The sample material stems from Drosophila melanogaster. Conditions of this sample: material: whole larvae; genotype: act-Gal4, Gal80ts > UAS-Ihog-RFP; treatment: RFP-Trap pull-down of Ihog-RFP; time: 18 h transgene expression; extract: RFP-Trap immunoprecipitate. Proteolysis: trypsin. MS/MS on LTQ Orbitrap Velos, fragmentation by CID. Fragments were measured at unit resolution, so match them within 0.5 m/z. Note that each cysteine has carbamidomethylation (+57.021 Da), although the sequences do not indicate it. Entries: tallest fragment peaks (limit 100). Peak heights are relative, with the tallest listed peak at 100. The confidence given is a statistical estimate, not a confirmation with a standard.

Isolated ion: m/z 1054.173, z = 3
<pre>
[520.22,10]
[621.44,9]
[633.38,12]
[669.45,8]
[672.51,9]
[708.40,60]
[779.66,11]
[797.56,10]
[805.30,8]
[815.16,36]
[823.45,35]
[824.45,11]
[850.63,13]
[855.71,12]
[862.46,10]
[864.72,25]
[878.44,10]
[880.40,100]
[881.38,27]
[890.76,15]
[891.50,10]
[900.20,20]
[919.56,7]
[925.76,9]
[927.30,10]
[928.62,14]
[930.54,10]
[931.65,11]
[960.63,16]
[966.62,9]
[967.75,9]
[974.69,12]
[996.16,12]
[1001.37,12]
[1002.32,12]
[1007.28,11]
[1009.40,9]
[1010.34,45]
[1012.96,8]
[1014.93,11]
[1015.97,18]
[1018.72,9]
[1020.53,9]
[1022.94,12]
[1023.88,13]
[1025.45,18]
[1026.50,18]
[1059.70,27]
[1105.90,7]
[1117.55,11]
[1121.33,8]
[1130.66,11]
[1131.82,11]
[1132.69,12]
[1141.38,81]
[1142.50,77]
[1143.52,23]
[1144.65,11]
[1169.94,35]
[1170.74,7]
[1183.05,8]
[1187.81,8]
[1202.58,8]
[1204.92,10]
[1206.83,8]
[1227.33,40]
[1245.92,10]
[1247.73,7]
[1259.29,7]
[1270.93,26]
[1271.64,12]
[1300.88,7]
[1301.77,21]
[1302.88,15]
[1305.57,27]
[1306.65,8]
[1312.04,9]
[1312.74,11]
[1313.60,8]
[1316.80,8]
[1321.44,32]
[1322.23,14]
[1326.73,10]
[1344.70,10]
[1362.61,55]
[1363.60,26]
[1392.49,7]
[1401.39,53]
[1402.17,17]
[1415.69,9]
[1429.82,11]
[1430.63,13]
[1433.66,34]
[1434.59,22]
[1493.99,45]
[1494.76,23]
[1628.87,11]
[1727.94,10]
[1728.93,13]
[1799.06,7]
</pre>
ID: ALQDAGIKFEEVQQAVAGYVYGDSTCGQR (99%)
Molecular formula: C136H210N38O47S
Monoisotopic mass: 3159.4931 Da
Protein match: propanoyl-CoA C-acyltransferase (Dmel\CG17597, Q9VJ44)
Species: Drosophila melanogaster
Precursor neutral mass: 3159.497 Da
Order not shown by the fragments: A1-I7, F9-E11, G27-Q28
Fragment annotation:
mz,ion
520.22,y4
621.44,y5
669.45,b7
708.40,y6
779.66,b14^2+
797.56,b8
805.30,y7-H2O
815.16,b15^2+
823.45,y7
824.45,y7 isotope
864.72,b16^2+
880.40,y8
881.38,y8 isotope
900.20,b17^2+
919.56,b18-H2O^2+
928.62,b18^2+
930.54,y17^2+
1010.34,b19^2+
1025.45,y9-H2O
1059.70,b20^2+
1141.38,b21^2+
1142.50,y10
1143.52,y10 isotope
1169.94,b22^2+
1202.58,b11
1227.33,b23^2+
1270.93,b24^2+
1301.77,b12
1302.88,b12 isotope
1305.57,y11
1306.65,y11 isotope
1321.44,b25^2+
1362.61,y12
1363.60,y12 isotope
1401.39,b26^2+
1415.69,y13-H2O or y26-H2O^2+
1429.82,b13 or b27^2+
1433.66,y13
1434.59,y13 isotope
1493.99,b28^2+
1628.87,b15
1727.94,b16
1799.06,b17